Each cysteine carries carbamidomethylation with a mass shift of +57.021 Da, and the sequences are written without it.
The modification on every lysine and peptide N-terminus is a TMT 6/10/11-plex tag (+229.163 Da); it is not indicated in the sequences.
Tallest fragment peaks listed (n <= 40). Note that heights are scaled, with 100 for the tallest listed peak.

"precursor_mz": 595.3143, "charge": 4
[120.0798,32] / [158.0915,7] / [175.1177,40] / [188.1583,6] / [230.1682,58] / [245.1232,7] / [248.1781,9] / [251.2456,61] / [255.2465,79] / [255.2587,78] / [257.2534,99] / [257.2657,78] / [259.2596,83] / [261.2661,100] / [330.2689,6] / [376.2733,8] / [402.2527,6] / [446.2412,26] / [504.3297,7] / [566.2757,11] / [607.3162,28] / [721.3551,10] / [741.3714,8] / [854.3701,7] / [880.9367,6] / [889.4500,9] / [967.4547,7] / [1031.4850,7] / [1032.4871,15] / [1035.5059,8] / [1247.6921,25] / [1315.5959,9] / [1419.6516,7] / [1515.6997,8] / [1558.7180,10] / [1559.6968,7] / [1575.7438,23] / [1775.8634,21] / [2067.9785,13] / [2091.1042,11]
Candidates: unidentified

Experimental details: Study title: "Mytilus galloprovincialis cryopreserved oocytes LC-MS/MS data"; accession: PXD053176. The sample under study is from Mytilus galloprovincialis. The sample: material: oocytes; multiplexed conditions: seawater control, DMSO 1.5 M, ethylene glycol 1.5 M, each cryoprotectant with flash freezing or monitored slow freezing; fraction: 7. Digest: trypsin. The instrument used was LTQ Orbitrap Elite.